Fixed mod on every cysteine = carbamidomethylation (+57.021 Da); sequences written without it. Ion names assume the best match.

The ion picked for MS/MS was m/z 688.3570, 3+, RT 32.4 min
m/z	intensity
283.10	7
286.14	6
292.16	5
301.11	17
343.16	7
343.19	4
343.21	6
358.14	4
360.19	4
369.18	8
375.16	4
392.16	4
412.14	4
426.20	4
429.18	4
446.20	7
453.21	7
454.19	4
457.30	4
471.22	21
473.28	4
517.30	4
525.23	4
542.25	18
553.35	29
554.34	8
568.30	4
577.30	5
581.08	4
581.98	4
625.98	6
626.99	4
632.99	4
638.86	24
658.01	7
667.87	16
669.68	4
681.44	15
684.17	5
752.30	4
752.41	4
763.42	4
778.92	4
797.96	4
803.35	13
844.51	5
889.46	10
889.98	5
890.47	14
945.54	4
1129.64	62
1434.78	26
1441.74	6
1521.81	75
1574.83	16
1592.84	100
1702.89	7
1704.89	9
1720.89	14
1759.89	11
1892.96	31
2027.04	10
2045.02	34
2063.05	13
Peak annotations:
- y3, 343.21
- y5, 553.35
- y6, 681.44
- y7, 844.51
- y8, 945.54
- y8^2, 473.28
- y10, 1129.64
- y11^2, 638.86
- y13, 1434.78
- y14, 1521.81
- y15, 1592.84
- y16, 1720.89
- y17^2, 889.46
- y18, 1892.96
- b3, 286.14
- b4, 343.16
- b5, 471.22
- b6, 542.25
- y14-H2O^2, 752.41
- y15-H2O, 1574.83
- y16-H2O, 1702.89
- y17-H2O, 1759.89
- b5-H2O, 453.21
- b5-NH3, 454.19
- b6-NH3, 525.23
- prec, 2063.05
- internal DGQ, 301.11
- internal PSTYK, 577.30
Suggested sequence: GLDGQASTGFPSTYKPLPAR (near certain, 99%)
Formula: C92H143N25O29
Calculated monoisotopic mass: 2062.0484 Da
Explained intensity: 70%
Bond coverage: 13 of 19
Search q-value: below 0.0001
Protein: Imidazolonepropionase related amidohydrolase (CCNA_02050, A0A0H3C824)
Location: 50-69
Species: Caulobacter vibrioides
Residues the ladder does not order: G1-L2, T8-G9, P11-S12, P16-L17, P18-R20

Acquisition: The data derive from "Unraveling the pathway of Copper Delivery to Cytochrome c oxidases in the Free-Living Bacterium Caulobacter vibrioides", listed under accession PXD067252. Biological source: Caulobacter vibrioides NA1000. Conditions of this sample: strain: NA1000; material: whole cells. Digestion: trypsin. Instrument of acquisition: timsTOF Pro.